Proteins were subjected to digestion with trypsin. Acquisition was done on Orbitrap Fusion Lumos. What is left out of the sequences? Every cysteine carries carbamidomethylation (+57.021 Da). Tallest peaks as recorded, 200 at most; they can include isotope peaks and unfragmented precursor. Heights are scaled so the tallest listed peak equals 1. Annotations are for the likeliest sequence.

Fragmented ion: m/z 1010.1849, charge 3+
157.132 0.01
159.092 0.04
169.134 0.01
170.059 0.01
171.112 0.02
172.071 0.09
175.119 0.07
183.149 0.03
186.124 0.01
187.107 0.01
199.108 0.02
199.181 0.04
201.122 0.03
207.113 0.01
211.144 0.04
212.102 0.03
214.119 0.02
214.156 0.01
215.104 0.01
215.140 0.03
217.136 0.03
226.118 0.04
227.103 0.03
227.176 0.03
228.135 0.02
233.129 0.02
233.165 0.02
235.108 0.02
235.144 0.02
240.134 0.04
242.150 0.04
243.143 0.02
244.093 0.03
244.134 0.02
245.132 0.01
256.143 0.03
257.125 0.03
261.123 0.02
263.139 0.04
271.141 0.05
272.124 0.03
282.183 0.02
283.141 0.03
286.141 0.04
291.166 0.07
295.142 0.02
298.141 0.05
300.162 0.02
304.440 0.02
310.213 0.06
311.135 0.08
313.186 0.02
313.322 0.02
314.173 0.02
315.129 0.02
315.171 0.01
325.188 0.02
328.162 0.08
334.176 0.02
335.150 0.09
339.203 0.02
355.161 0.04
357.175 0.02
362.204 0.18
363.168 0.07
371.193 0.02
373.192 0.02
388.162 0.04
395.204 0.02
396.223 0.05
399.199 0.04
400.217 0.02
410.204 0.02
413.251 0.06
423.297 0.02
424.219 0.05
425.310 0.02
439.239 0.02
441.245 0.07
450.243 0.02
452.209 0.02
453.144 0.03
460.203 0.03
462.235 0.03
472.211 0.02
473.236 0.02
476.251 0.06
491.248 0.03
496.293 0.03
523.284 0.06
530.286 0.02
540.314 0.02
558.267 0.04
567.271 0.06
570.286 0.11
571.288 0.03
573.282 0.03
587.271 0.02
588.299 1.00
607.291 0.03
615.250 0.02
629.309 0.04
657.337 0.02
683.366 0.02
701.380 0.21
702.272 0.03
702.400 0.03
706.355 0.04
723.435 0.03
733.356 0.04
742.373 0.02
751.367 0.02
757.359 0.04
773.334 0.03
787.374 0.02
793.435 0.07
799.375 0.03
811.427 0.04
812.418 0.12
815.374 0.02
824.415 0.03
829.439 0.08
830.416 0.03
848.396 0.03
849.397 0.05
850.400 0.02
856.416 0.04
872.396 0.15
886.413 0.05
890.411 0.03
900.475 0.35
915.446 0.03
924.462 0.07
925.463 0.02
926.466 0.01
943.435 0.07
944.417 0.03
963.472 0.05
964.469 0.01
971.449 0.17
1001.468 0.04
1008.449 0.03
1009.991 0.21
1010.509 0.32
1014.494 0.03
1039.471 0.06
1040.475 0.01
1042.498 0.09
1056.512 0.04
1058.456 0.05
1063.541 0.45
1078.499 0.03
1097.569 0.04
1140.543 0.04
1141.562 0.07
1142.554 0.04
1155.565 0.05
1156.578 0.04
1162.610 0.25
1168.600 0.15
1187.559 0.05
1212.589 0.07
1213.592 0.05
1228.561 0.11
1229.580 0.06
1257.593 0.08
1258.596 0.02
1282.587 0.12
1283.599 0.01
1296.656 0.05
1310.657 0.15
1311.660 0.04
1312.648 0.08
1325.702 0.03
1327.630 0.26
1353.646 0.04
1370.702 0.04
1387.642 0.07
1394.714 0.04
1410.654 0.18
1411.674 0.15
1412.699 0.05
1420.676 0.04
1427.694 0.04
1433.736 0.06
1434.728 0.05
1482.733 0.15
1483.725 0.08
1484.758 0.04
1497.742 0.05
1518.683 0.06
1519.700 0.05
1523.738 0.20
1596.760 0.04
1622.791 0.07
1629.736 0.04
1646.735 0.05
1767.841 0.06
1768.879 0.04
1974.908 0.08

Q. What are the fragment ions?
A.
| m/z | ion |
|---|---|
| 291.166 | y(3) +GSK |
| 362.204 | y(4) +A |
| 491.248 | y(5) +E |
| 588.299 | y(6) +P |
| 701.380 | y(7) +L |
| 829.439 | y(8) +Q |
| 900.475 | y(9) +A |
| 1063.541 | y(10) +Y |
| 1162.610 | y(11) +V |
| 1433.736 | y(14) +GDV |
| 172.071 | b(2) +GN |
| 271.141 | b(3) +V |
| 328.162 | b(4) +G |
| 441.245 | b(5) +I |
| 540.314 | b(6) +V |
| 1097.569 | b(11) |
| 1168.600 | b(12) +A |
| 1296.656 | b(13) +Q |
| 1411.674 | b(14) +D |
| 706.355 | b(14)²⁺ |
| 1482.733 | b(15) +A |
| 1767.841 | b(18) +LGD |
| 473.236 | y(5)-H2O |
| 570.286 | y(6)-H2O |
| 286.141 | y(6)-NH3²⁺ |
| 683.366 | y(7)-H2O |
| 811.427 | y(8)-H2O |
| 812.418 | y(8)-NH3 |
| 1370.702 | y(27)-H2O²⁺ |
| 311.135 | b(4)-NH3 |
| 424.219 | b(5)-NH3 |
| 523.284 | b(6)-NH3 |
| 733.356 | b(15)-NH3²⁺ |
| 1056.512 | b(21)-NH3²⁺ |
| 1155.565 | b(23)-H2O²⁺ |
| 1212.589 | b(24)-NH3²⁺ |
| 243.143 | a(3) |
| 413.251 | a(5) |
| 171.112 | int GI |
| 183.149 | int LP-CO |
| 186.124 | int NV-CO |
| 187.107 | int DV-CO |
| 199.108 | int PE-CO |
| 201.122 | int IS |
| 207.113 | int YA-CO |
| 211.144 | int LP |
| 214.119 | int NV |
| 214.156 | int QL-CO |
| 215.104 | int DV |
| 227.103 | int PE |
| 235.108 | int YA |
| 235.144 | int VY-CO |
| 242.150 | int QL |
| 244.093 | int QD |
| 263.139 | int VY |
| 272.124 | int GDV |
| 298.141 | int PEA |
| 313.186 | int AQL |
| 314.173 | int DVV |
| 315.129 | int AQD |
| 334.176 | int VYA |
| 339.203 | int QLP |
| 355.161 | int PEAG |
| 357.175 | int DALG |
| 363.168 | int YAQ |
| 371.193 | int GDVV |
| 388.162 | int SHY |
| 395.204 | int GISH |
| 462.235 | int VYAQ |
| 476.251 | int YAQL |
| 571.288 | y(6)-H2O isotope |
| 1434.728 | y(14) isotope |
| 1483.725 | b(15) isotope |

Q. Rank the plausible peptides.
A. GNVGIVGISHYAQDALGDVVYAQLPEAGSK
Probability correct: 0.99

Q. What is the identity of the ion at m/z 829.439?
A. That peak, m/z 829.439, is y(8): the last 8 residues (QLPEAGSK), charge 1+.

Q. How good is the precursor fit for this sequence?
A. Compared with the calculated m/z (1010.1840), the error amounts to +0.9 ppm.

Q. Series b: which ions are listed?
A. b2, b3, b4, b5, b6, b11, b12, b13, b14, b15 and b18.

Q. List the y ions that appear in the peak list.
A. y3, y4, y5, y6, y7, y8, y9, y10, y11 and y14.